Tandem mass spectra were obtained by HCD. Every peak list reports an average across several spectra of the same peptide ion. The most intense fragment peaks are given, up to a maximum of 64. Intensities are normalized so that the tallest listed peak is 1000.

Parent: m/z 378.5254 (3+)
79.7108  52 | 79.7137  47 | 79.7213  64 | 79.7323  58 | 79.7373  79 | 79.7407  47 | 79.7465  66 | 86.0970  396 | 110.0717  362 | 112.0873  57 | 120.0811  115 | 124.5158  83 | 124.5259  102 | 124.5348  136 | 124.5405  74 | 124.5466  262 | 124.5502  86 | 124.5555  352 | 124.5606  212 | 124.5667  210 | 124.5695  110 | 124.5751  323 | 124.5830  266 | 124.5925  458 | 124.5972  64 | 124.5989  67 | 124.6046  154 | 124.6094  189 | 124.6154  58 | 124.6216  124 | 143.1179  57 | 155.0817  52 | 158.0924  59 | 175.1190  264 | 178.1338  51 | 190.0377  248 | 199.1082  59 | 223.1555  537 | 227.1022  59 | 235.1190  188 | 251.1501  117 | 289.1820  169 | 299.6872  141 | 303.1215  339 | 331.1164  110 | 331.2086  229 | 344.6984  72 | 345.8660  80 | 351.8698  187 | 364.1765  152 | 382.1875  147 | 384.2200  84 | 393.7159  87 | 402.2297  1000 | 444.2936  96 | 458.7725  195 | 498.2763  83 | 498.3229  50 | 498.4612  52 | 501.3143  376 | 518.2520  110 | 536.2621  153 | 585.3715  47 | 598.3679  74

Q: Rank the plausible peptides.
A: H(ph)IPEFVRR - 0.99

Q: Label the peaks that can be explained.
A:
immonium L/I	86.0970
immonium H	110.0717
immonium R-17	112.0873
immonium F	120.0811
y1-17	158.0924
y1	175.1190
a1	190.0377
y4^2	289.1820
a2	303.1215
b2	331.1164
y5-18^2	344.6984
p-98^3	345.8660
y6-17^2	393.7159
y6^2	402.2297
y7^2	458.7725

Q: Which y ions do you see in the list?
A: y1, y4, y6 and y7.

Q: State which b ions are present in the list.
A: b2.